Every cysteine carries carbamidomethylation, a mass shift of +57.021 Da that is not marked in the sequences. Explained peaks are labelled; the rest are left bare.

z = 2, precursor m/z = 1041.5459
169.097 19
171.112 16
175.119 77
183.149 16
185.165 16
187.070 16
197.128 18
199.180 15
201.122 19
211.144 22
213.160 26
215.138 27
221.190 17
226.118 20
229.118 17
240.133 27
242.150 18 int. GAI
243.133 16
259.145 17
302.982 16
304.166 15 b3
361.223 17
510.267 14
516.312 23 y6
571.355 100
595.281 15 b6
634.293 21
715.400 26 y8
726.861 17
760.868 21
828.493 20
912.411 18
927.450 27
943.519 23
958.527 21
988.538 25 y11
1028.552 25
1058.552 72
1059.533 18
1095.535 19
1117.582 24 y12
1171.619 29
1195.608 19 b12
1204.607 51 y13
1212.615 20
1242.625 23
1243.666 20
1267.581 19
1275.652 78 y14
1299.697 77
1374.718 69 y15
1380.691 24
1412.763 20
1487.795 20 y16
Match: GVFFGSIVASETTAAQAGAIGK - fairly confident
Chemical formula: C93H148N24O30 | Monoisotopic mass: 2081.0793 Da | Error: -1.0 ppm | Explained intensity: 26% | Species: Frankia alni | Observed mass: 2081.077 Da

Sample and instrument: The sample derives from Frankia alni ACN14a. Conditions of this sample: strain: ACN14a. Enzyme used for proteolysis: trypsin. Acquisition instrument: Q Exactive.